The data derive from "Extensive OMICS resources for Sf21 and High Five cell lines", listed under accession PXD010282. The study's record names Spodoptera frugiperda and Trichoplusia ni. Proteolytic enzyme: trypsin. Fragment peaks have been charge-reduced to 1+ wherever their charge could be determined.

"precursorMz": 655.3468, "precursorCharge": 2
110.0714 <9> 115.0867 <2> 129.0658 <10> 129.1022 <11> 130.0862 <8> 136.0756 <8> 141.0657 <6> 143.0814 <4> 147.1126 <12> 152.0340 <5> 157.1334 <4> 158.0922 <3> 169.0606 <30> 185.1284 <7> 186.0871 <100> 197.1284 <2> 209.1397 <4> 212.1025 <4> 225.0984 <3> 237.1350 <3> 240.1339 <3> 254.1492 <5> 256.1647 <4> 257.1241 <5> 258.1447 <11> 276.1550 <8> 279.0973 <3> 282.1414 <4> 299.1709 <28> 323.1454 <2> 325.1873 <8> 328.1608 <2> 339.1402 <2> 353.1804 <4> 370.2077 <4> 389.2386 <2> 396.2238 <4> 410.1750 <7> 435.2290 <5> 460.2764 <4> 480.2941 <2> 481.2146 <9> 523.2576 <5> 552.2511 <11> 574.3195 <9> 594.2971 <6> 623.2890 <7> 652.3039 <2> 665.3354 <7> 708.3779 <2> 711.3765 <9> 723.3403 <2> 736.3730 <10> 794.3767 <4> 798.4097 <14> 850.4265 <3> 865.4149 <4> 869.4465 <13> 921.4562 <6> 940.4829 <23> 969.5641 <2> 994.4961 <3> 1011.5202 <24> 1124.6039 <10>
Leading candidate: GQLAAASHNAIEK (0.99)
Modifications: none
Chemical formula: C55H92N18O19
Mass error: +0.3 ppm
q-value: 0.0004
Fragment assignments: 110.0714 (imm. H), 115.0867 (internal AA-CO), 129.1022 (y1-H2O), 130.0862 (y1-NH3), 143.0814 (internal AA), 147.1126 (y1), 157.1334 (internal LA-CO), 158.0922 (a2), 169.0606 (b2-NH3), 185.1284 (internal LA), 186.0871 (b2), 225.0984 (internal SH), 256.1647 (internal LAA), 258.1447 (y2-H2O), 276.1550 (y2), 282.1414 (b3-NH3), 299.1709 (b3), 323.1454 (internal HNA), 339.1402 (internal SHN), 353.1804 (b4-NH3), 370.2077 (b4), 389.2386 (y3), 410.1750 (internal ASHN), 435.2290 (y8++), 460.2764 (y4), 574.3195 (y5), 708.3779 (a8), 711.3765 (y6), 736.3730 (b8), 798.4097 (y7), 869.4465 (y8), 921.4562 (b10), 940.4829 (y9), 994.4961 (y10-NH3), 1011.5202 (y10), 1124.6039 (y11)